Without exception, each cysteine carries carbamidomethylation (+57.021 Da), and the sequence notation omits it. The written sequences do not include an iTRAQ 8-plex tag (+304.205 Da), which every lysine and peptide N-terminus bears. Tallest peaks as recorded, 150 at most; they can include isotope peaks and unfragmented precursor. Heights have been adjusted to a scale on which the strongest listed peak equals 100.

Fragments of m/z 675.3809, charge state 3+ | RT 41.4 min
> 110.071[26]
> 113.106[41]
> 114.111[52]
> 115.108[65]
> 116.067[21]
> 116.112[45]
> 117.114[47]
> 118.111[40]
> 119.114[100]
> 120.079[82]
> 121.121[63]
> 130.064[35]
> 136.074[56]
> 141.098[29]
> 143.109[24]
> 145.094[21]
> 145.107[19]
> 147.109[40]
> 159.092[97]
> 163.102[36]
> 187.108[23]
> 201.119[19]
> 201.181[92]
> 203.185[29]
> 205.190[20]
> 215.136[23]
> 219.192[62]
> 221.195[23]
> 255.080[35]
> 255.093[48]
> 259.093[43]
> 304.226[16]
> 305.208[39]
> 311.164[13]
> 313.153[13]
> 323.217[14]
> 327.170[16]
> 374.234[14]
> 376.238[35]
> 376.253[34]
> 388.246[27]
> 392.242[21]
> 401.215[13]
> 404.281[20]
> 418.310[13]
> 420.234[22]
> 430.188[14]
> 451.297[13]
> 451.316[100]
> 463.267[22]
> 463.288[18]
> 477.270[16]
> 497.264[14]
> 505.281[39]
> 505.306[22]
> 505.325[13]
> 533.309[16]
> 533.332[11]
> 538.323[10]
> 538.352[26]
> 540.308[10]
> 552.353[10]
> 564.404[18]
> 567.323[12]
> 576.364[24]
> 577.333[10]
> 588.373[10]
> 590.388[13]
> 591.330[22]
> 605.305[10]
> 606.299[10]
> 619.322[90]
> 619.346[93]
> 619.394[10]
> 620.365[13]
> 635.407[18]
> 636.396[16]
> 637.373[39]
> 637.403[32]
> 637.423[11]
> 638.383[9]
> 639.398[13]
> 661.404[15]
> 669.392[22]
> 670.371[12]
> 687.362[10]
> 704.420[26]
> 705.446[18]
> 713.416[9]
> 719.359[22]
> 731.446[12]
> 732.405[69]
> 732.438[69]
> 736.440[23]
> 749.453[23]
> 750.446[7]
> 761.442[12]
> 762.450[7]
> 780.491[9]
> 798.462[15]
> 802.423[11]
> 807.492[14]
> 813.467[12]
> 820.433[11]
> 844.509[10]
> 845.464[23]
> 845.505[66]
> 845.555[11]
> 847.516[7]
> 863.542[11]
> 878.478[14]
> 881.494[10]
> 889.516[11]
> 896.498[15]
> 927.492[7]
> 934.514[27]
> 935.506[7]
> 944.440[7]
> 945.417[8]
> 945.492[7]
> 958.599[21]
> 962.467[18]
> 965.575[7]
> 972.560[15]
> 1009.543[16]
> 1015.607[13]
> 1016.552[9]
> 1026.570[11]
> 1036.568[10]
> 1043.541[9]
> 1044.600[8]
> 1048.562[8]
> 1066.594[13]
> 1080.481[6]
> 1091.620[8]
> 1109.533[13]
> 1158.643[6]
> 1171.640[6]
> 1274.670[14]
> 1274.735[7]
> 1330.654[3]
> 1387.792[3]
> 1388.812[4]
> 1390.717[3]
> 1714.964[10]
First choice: AENLLLGSDGLWK
Conf.: almost certain
Modified residues: only the fixed ones | Chemical formula: C78[13C]14H150N22[15N]2O26 | Calculated mass: 2023.1563 Da | Error: -17.5 ppm | Share of listed intensity explained: 35% | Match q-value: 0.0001 | Order not fixed by the main ion series: E2-N3, S8-D9
Annotation:
- 113.106: tag reporter
- 114.111: tag reporter
- 115.108: tag reporter
- 116.112: tag reporter
- 117.114: tag reporter
- 118.111: tag reporter
- 119.114: tag reporter
- 121.121: tag reporter
- 159.092: W immonium
- 376.253: b1
- 451.316: y1
- 505.281: y6(2+)
- 591.330: a3
- 619.346: b3
- 620.365: y2-NH3
- 637.403: y2
- 669.392: precursor-H2O(3+)
- 704.420: a4
- 732.405: b4
- 807.492: y4
- 845.505: b5
- 958.599: b6
- 1009.543: y6
- 1015.607: b7
- 1048.562: y7-H2O
- 1066.594: y7
- 1274.670: b10
- 1274.735: y9-H2O
- 1387.792: b11
- 1388.812: y10-NH3

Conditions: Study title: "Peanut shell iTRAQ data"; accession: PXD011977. Taxonomy: Arachis hypogaea. Experimental condition: run type: fraction series; material: shell; extract: high-pH reversed-phase peptide fraction; itraq channels: mixed treatment conditions. Proteolysis: trypsin. MS/MS acquired on TripleTOF 5600.